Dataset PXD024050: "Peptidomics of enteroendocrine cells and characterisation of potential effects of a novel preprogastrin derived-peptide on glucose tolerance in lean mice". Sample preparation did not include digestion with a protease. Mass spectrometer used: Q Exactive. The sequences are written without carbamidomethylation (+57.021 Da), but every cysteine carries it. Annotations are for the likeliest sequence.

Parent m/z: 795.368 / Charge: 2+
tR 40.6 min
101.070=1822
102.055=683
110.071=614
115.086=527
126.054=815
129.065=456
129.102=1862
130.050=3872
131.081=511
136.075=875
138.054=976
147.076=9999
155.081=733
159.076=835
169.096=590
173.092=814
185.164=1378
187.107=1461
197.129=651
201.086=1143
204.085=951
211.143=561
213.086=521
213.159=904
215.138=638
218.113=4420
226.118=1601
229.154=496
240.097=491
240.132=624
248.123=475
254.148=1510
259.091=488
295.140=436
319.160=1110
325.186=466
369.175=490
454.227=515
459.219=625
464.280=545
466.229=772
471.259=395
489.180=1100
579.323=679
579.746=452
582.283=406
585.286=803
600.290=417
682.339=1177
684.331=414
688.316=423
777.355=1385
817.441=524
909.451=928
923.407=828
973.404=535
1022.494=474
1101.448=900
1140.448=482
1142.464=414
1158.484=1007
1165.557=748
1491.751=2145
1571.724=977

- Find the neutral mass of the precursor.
  Neutral mass = 2 × (m/z − 1.00728) = 1588.721 Da.

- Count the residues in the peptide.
  The peptide is 15 residues long.

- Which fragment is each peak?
  147.076: y1; 218.113: y2; 319.160: y3; 213.159: b2; 600.290: b6; 973.404: b9; 1158.484: b11; 129.065: y1-H2O; 130.050: y1-NH3; 201.086: y2-NH3; 471.259: y5-H2O; 582.283: b6-H2O; 185.164: a2; 101.070: Q immonium; 102.055: E immonium

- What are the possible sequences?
  VLSGQDDEEQGLTAQ
Probability: 99%

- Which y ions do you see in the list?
  y1, y2 and y3.

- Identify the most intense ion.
  The peak at m/z 147.076 is the ion y1, which here means the last residue (Q), charge 1+.

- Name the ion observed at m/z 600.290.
  For m/z 600.290, the assignment is b6: the first 6 residues (VLSGQD), charge 1+.

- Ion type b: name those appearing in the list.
  b2, b6, b9 and b11.